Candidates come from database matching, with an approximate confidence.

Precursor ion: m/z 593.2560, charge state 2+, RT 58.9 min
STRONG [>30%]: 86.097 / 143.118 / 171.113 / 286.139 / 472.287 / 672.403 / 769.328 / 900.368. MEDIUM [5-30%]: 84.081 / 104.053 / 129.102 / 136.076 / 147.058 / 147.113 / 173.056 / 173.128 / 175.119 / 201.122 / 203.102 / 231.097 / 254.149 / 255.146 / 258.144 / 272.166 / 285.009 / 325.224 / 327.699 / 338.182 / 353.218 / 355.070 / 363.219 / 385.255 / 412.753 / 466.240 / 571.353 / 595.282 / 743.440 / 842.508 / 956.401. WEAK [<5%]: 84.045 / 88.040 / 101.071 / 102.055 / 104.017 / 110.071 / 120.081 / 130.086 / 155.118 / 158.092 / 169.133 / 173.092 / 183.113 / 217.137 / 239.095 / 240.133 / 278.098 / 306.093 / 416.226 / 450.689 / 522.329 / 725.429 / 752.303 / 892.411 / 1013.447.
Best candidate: DGLMC(pam)EQYR, probable
Mods: propionamide on C5
Elemental formula: C48H76N14O17S2
Calculated mass: 1184.4954 Da
Precursor mass error: +1.7 ppm
Bond coverage: 7 of 8
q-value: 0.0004
From protein: Exocyst complex component 3 (Exoc3, Q6KAR6)
Position in protein: 163-171
Organism: Mus musculus
Order not fixed by the main ion series: D1-G2
Assignments:
* 84.045 = imm. E-H2O
* 86.097 = imm. L/I
* 88.040 = a1+
* 101.071 = imm. Q
* 102.055 = imm. E
* 104.053 = imm. M
* 136.076 = imm. Y
* 143.118 = GL-CO internal
* 158.092 = y1-NH3+
* 171.113 = GL internal
* 173.056 = b2+
* 175.119 = y1+
* 258.144 = a3+
* 278.098 = MC(pam)-CO internal
* 286.139 = b3+
* 306.093 = MC(pam) internal
* 338.182 = y2+
* 450.689 = y6++
* 466.240 = y3+
* 595.282 = y4+
* 752.303 = y5-NH3+
* 769.328 = y5+
* 900.368 = y6+
* 1013.447 = y7+

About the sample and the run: The biological material was derived from Mus musculus. Sample details: strain: Pkd1 flox/flox; Pax8rtTA; TetOCre; material: primary kidney cell culture; extract: anti-Anks3 immunoprecipitate, 75 kDa gel band. enzyme=trypsin. For these measurements the instrument was Q Exactive Plus.